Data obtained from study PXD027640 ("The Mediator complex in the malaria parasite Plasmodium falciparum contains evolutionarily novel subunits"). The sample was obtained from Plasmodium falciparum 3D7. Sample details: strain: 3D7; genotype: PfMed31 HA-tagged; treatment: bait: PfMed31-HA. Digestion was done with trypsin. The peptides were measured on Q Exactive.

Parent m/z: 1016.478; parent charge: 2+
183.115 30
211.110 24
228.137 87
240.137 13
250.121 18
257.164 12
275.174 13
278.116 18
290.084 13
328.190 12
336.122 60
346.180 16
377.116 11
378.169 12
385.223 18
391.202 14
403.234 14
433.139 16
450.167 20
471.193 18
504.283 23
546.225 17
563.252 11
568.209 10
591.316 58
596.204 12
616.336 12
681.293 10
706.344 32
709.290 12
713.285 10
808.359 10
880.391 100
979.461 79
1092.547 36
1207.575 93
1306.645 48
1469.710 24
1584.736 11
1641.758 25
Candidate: LNYGDYVDIVC(pam)DSTQQK
Posterior probability: 90%
Other candidates: nothing close
Mods: propionamide on C11; Monoisotopic mass: 2030.9255 Da; Protein: 60S ribosomal protein L21 (PF3D7_1426000, Q8ILK3); Position in protein: 35-51; Taxon: Plasmodium falciparum; Order taken from the database: L1-N2, Q16-K17
Ion assignments: 211.110 = b_2-NH3; 228.137 = b_2; 250.121 = int(NY-CO); 257.164 = y_2-H2O; 275.174 = y_2; 278.116 = int(NY); 290.084 = int(C(pam)D); 328.190 = int(VDI); 336.122 = int(YGD); 377.116 = int(C(pam)DS); 378.169 = int(DYV); 385.223 = y_3-H2O; 391.202 = b_3; 403.234 = y_3; 450.167 = int(NYGD); 504.283 = y_4; 546.225 = b_5-NH3; 563.252 = b_5; 591.316 = y_5; 706.344 = y_6; 709.290 = b_6-NH3; 808.359 = b_7-NH3; 880.391 = y_7; 979.461 = y_8; 1092.547 = y_9; 1207.575 = y_10; 1306.645 = y_11; 1469.710 = y_12; 1584.736 = y_13; 1641.758 = y_14